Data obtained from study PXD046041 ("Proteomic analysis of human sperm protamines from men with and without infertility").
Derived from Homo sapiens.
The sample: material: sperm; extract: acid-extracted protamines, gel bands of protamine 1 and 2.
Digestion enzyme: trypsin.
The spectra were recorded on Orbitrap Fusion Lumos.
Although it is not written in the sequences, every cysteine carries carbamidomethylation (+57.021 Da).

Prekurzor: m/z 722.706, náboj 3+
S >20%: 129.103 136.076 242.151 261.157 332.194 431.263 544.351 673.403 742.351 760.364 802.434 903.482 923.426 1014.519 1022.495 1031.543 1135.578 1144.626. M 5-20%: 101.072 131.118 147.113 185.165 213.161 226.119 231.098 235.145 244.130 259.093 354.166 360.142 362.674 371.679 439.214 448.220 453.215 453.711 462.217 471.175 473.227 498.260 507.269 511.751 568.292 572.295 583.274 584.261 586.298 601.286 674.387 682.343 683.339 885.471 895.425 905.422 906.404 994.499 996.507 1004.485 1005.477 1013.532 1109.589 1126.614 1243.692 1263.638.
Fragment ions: {"y1+": 147.113, "y2+": 261.157, "y3+": 332.194, "y4+": 431.263, "y5+": 544.351, "y7+": 802.434, "y8+": 903.482, "y9+": 1031.543, "y10+": 1144.626, "y11+": 1243.692, "b6+": 586.298, "b8+": 760.364, "b9+": 923.426, "b9++": 462.217, "b10+": 1022.495, "b10++": 511.751, "b11+": 1135.578, "b11++": 568.292, "b12+": 1263.638, "y1-H2O+": 129.103, "y2-NH3+": 244.130, "y8-H2O+": 885.471, "y9-H2O+": 1013.532, "y9-NH3+": 1014.519, "y9-H2O++": 507.269, "y10-H2O+": 1126.614, "b8-H2O+": 742.351, "b8-H2O++": 371.679, "b9-H2O+": 905.422, "b9-NH3+": 906.404, "b9-H2O++": 453.215, "b10-H2O+": 1004.485, "b10-NH3+": 1005.477, "a9+": 895.425, "a10+": 994.499, "int VL-CO": 185.165, "int VL": 213.161, "int TE": 231.098, "int LQ": 242.151, "int EE": 259.093, "int TEE": 360.142, "int TEEL": 473.227, "imm(Q)": 101.072, "imm(Y)": 136.076}
Top hit: KQGGSQSSYVLQTEELVANK
ID confidence: 0.99
Calculated mass: 2165.0964 Da
Share of listed intensity explained: 85%
Bond coverage: 12 of 19
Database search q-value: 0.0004
Protein's organism: Homo sapiens
Precursor neutral mass: 2165.096 Da
Order not shown by the fragments: K1-Q6